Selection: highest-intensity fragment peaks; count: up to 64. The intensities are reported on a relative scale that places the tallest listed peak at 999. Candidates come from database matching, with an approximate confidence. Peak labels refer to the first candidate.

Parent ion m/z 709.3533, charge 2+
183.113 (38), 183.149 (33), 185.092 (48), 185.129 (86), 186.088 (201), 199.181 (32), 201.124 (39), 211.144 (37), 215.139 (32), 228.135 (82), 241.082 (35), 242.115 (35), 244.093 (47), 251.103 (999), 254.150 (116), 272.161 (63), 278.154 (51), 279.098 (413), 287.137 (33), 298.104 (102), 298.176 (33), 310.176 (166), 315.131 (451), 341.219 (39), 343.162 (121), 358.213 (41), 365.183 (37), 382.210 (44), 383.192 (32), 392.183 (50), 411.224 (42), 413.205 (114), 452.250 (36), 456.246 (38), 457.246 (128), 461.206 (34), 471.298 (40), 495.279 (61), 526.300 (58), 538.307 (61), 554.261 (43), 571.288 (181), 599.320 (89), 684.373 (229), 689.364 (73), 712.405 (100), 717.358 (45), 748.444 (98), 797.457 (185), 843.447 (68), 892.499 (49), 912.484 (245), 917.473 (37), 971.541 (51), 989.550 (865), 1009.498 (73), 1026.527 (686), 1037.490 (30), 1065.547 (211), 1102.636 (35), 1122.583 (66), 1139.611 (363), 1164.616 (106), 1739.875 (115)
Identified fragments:
ion	m/z
y2 +YK	310.176
y3 +F	457.246
y4 +N	571.288
y5 +L	684.373
y6 +L	797.457
y7 +D	912.484
y8 +N	1026.527
y9 +L	1139.611
b2 +DY	279.098
b3 +L	392.183
y4-NH3	554.261
y8-NH3	1009.498
y9-NH3	1122.583
a2	251.103
internal LN	228.135
internal LLN	341.219
internal LND	343.162
internal LNDL	456.246
Possible sequences: {"DYLNDLLNFYK": 0.99}
Modifications: none
Matched intensity: 50%
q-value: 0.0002
From protein: eIF-2-alpha kinase activator GCN1 (GCN1, P33892)
Precursor neutral mass: 1416.692 Da
Order taken from the database: D1-Y2, Y10-K11

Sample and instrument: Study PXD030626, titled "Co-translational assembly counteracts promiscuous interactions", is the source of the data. The biological source of the sample is Saccharomyces cerevisiae. Conditions of this sample: material: affinity pull-down eluate. The digesting enzyme was trypsin. Analysis was carried out on Orbitrap Fusion Lumos. The software merged each recognised isotope cluster into one peak at charge 1.